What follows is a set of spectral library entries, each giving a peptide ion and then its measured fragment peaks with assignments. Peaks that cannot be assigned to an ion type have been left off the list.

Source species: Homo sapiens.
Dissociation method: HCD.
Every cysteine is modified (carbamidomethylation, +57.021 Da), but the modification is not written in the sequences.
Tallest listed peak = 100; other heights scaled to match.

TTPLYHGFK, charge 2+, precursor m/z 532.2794
110.071:2% immonium H
120.080:1% immonium F
129.102:7% y1-H2O
130.086:34% y1-NH3
136.075:1% immonium Y
147.112:6% y1
175.107:36% a2
183.148:21% PL-CO internal
195.087:2% HG internal
203.101:22% b2
211.143:13% PL internal
273.133:1% YH-CO internal
282.143:1% b3-H2O
294.179:3% y2
301.128:3% YH internal
342.154:2% HGF internal
351.201:10% y3
358.146:2% YHG internal
374.205:3% PLY internal
382.705:2% y6^2
414.211:2% LYH internal
431.232:100% y7^2
470.249:2% y4-H2O
481.756:4% y8^2
488.258:17% y4
505.216:2% YHGF internal
511.263:6% PLYH internal
568.285:6% PLYHG internal
651.319:45% y5
715.351:10% PLYHGF internal
764.403:27% y6
861.456:94% y7
Estimated probability: 99%

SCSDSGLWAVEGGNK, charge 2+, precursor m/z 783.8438
129.102:34% y1-H2O
147.112:27% y1
220.074:22% a2
229.117:15% VE internal
244.093:26% EGG internal
248.069:96% b2
318.176:7% y3
335.101:7% b3
363.094:7% CSD internal
375.198:71% y4
432.116:6% b4-H2O
450.128:21% b4
486.231:17% y5-H2O
504.240:81% y5
603.309:54% y6
674.345:80% y7
689.258:7% b7-H2O
707.266:17% b7
860.424:100% y8
973.516:20% y9
1030.531:39% y10
1117.560:30% y11
1232.589:25% y12
1301.616:15% y13-H2O
1319.618:69% y13
Estimated probability: 99%

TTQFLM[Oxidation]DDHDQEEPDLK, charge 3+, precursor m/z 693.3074
120.081:4% immonium F
129.103:29% y1-H2O
130.087:44% y1-NH3
147.113:22% y1
175.107:22% a2
185.093:28% b2-H2O
203.103:17% b2
213.088:21% PD internal
231.061:4% DD internal
242.187:13% y2-H2O
243.171:4% y2-NH3
253.093:5% DH internal
260.198:100% y2
313.153:7% b3-H2O
326.171:6% PDL internal
454.265:8% y4-H2O
472.277:48% y4
555.762:5% y9^2
583.309:6% y5-H2O
601.321:5% y5
712.301:5% y12-CH4SO^2
744.298:4% y12^2
768.850:6% y13-CH4SO^2
800.847:7% y13^2
801.343:13% y13^2 iso1
858.425:4% y7
874.374:5% y14^2
929.900:7% y15-NH3^2
973.442:13% y8
1110.504:4% y9
1340.572:6% y11
Estimated probability: 99%

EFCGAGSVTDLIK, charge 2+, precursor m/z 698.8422
101.071:22% GA-CO internal
102.055:16% a1
120.081:68% immonium F
129.065:11% GA internal
129.102:64% y1-H2O
130.086:32% y1-NH3
133.043:99% immonium C(cam)
147.113:72% y1
173.128:16% VT-CO internal
201.122:21% VT internal
218.059:21% CG internal
229.117:12% DL internal
249.122:67% a2
259.107:27% b2-H2O
260.196:21% y2
277.118:17% b2
289.096:27% CGA internal
373.280:12% y3
419.137:38% b3-H2O
476.159:39% b4-H2O
551.781:12% y11-H2O^2
560.786:27% y11^2
589.358:23% y5
688.421:13% y6
775.449:20% y7
832.475:100% y8
903.519:28% y9
960.535:80% y10
1120.555:25% y11
Estimated probability: 99%